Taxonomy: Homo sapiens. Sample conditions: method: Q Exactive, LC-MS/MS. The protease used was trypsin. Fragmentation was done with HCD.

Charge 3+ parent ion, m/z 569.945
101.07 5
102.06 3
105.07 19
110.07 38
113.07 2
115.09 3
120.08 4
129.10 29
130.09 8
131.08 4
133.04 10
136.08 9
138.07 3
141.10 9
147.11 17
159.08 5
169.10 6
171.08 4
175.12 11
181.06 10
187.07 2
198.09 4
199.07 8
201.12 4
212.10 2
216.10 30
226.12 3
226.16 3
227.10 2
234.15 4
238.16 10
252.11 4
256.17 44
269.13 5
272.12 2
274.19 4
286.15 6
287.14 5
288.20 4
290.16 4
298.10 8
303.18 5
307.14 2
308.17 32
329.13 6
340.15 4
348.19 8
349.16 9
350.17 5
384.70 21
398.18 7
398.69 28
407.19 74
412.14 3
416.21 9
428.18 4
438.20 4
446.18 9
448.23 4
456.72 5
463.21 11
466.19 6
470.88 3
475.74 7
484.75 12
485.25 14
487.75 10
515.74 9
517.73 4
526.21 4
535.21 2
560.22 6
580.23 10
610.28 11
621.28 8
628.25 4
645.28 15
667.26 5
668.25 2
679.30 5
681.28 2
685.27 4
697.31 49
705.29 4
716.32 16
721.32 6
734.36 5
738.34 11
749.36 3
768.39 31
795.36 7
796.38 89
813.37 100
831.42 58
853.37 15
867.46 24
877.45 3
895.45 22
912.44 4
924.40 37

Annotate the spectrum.
a1 102.06
imm H 110.07
y1-H2O 129.10
y1-NH3 130.09
imm C(cam) 133.04
internal-PA-CO 141.10
y1 147.11
internal-PA 169.10
y2 234.15
internal-HN 252.11
internal-GVV 256.17
b2-NH3 269.13
b4++ 272.12
b2 286.15
internal-C(+57.02)H 298.10
internal-PAC(+57.02) 329.13
b6-H2O++ 340.15
y3 348.19
b6++ 349.16
y7-H2O++ 398.18
b7++ 398.69
y7++ 407.19
internal-C(+57.02)HN 412.14
b3-H2O 428.18
b3 446.18
b8++ 448.23
y8++ 456.72
internal-PAC(+57.02)H 466.19
y4 485.25
b9-H2O++ 487.75
b4-NH3 526.21
internal-PAC(+57.02)HN 580.23
y5-NH3 628.25
y5 645.28
internal-PAC(+57.02)HNS 667.26
b6-H2O 679.30
b6 697.31
y6 716.32
a7 768.39
y7-H2O 795.36
b7 796.38
y7 813.37
a8 867.46
b8 895.45
y8 912.44

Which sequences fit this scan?
Q(+0.98)RC(+57.02)PPGVVPAC(+57.02)HNSK [99%]

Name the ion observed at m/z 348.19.
The m/z 348.19 peak is y3, meaning the last 3 residues (NSK), charge 1+.

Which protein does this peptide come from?
Fatty acid synthase (FASN, P49327), residues 632 to 646.

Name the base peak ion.
Ion y7 is the peak at m/z 813.37: the last 7 residues (PACHNSK), charge 1+.

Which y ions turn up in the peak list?
y1, y2, y3, y4, y5, y6, y7 and y8.